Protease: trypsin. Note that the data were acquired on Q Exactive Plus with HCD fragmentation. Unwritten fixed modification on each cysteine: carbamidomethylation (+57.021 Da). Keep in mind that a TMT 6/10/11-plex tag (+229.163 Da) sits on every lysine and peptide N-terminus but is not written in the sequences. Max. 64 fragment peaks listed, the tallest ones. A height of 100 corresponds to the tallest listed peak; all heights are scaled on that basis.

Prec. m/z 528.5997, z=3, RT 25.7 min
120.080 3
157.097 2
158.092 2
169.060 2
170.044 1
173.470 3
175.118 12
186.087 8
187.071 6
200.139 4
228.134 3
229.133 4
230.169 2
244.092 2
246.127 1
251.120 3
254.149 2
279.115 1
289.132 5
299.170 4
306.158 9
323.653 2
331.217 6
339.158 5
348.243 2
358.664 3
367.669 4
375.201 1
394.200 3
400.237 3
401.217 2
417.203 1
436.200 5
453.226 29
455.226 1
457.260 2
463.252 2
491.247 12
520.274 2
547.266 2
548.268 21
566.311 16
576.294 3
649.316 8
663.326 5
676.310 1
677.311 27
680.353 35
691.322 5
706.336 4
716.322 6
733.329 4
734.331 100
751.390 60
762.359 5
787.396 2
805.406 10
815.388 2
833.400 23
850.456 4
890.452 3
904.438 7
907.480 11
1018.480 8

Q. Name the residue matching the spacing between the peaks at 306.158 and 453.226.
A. Here the gap is 147.068, a match for phenylalanine (F) with its residue mass of 147.068.

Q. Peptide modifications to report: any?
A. The answer is no.

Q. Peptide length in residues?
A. Its length is 12 residues.

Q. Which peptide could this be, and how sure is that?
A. TCGEGVANIFMR
Conf.: 99%
Not ruled out: nothing close

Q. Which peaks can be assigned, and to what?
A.
- 120.080: imm F
- 157.097: GV internal
- 158.092: y1-NH3
- 169.060: GE-H2O internal
- 175.118: y1
- 186.087: AN internal
- 187.071: GE internal
- 200.139: NI-CO internal
- 228.134: NI internal
- 230.169: tag ion
- 244.092: GEG internal
- 251.120: FM-CO internal
- 279.115: FM internal
- 289.132: y2-NH3
- 299.170: ANI internal
- 306.158: y2
- 331.217: b1
- 375.201: NIF internal
- 436.200: y3-NH3
- 453.226: y3
- 463.252: a2
- 491.247: b2
- 520.274: a3
- 548.268: b3
- 566.311: y4
- 649.316: a4
- 663.326: y5-NH3
- 677.311: b4
- 680.353: y5
- 706.336: a5
- 716.322: b5-H2O
- 734.331: b5
- 751.390: y6
- 805.406: a6
- 815.388: b6-H2O
- 833.400: b6
- 850.456: y7
- 890.452: y8-NH3
- 904.438: b7
- 907.480: y8
- 1018.480: b8

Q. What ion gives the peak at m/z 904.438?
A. The signal at m/z 904.438 corresponds to b7, namely the first 7 residues (TCGEGVA), charge 1+.

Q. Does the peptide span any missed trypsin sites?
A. Zero missed sites.

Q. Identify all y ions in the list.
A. y1, y2, y3, y4, y5, y6, y7 and y8.